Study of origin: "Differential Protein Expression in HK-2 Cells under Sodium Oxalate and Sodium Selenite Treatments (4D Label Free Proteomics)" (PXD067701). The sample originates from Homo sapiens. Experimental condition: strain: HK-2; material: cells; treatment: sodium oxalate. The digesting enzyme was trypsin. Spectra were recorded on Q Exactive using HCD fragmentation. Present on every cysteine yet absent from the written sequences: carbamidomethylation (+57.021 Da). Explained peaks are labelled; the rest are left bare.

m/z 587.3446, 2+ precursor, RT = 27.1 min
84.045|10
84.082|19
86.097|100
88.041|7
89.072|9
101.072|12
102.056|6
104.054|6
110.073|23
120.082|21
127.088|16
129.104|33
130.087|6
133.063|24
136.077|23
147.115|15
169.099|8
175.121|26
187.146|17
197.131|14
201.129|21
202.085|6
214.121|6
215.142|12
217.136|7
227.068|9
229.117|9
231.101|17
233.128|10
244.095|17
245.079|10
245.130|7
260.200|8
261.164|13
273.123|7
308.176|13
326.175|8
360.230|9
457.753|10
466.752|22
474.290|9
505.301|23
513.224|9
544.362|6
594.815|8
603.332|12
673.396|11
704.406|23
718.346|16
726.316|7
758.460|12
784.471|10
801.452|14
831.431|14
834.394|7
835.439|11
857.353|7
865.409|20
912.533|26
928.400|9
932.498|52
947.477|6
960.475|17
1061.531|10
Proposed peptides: no reliable match
Observed mass: 1172.675 Da